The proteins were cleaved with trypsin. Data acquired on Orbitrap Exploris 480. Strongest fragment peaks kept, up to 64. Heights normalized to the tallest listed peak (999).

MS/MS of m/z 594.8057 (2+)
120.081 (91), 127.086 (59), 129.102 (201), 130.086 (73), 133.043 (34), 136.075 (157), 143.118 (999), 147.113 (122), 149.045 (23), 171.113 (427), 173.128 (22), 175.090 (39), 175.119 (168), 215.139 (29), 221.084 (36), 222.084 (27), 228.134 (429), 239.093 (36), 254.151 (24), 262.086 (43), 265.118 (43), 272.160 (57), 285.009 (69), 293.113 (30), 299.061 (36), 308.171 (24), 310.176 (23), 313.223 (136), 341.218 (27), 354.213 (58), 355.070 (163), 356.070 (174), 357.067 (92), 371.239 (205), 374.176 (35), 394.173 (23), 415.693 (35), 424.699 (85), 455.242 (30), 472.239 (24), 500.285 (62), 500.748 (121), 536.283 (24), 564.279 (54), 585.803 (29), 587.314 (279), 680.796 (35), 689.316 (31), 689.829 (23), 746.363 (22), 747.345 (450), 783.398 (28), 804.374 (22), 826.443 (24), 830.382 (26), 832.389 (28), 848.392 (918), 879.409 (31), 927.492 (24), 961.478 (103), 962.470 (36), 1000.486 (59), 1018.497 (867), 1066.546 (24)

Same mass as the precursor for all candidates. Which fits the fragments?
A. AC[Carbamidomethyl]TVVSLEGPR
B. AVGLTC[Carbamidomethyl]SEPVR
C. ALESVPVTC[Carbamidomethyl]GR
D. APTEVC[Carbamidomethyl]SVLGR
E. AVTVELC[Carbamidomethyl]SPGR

Select B (AVGLTC[Carbamidomethyl]SEPVR). Tally of matched b and y ions: 1 for A, 13 for B, 1 for C, 1 for D and 4 for E.

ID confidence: 99%
Peak annotations:
- 133.043: immonium C(cam)
- 143.118: a2
- 171.113: b2
- 175.119: y1
- 215.139: int LT
- 228.134: b3
- 254.151: int GLT-18
- 262.086: int TC[Carbamidomethyl]
- 272.160: int GLT
- 313.223: a4
- 341.218: b4
- 354.213: y3-17
- 371.239: y3
- 374.176: y6^2+
- 415.693: y7-18^2+
- 424.699: y7^2+
- 472.239: y8-18^2+
- 500.285: y4
- 500.748: y9-18^2+
- 585.803: precursor-18^2+
- 587.314: y5
- 747.345: y6
- 830.382: y7-18
- 848.392: y7
- 961.478: y8
- 1000.486: y9-18
- 1018.497: y9